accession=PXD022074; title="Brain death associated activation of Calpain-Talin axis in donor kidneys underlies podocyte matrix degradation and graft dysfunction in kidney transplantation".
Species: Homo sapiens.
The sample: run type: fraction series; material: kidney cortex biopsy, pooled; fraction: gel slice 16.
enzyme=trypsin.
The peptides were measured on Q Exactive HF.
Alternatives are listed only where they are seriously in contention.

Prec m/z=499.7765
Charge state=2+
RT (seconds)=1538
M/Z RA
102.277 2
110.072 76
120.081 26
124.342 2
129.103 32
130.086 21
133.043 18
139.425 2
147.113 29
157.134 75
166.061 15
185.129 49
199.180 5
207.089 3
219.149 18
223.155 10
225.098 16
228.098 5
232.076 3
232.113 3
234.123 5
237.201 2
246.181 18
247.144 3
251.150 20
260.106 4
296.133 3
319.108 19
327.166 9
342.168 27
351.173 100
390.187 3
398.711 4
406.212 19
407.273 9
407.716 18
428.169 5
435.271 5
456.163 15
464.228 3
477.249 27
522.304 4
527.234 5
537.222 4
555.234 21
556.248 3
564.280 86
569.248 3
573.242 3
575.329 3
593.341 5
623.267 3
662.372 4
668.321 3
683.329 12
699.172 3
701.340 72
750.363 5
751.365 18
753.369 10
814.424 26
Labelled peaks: 147.113 is y1 +K; 246.181 is y2 +V; 406.212 is y3 +C(+57.02); 477.249 is y4 +A; 564.280 is y5 +S; 701.340 is y6 +H; 351.173 is y6^2; 814.424 is y7 +I; 407.716 is y7^2; 185.129 is b2 +AL; 435.271 is b4 +IH; 522.304 is b5 +S; 593.341 is b6 +A; 753.369 is b7 +C(+57.02); 129.103 is y1-H2O; 130.086 is y1-NH3; 683.329 is y6-H2O; 342.168 is y6-H2O^2; 398.711 is y7-H2O^2; 575.329 is b6-H2O; 157.134 is a2; 407.273 is a4; 207.089 is int HS-H2O; 223.155 is int IH-CO; 225.098 is int HS; 232.076 is int AC(+57.02); 232.113 is int C(+57.02)V-CO; 251.150 is int IH; 260.106 is int C(+57.02)V; 296.133 is int HSA; 319.108 is int SAC(+57.02); 456.163 is int HSAC(+57.02); 110.072 is immonium H; 133.043 is immonium C(cam)
Candidate peptides:
1) ALIHSAC(+57.02)VK: very strong, 99%
PTMs: carbamidomethylation on C7 | Calculated mass: 997.5379 Da | Share of listed intensity explained: 82% | Protein match: Quinone oxidoreductase (CRYZ, Q08257) | Order not fixed by the main ion series: A1-L2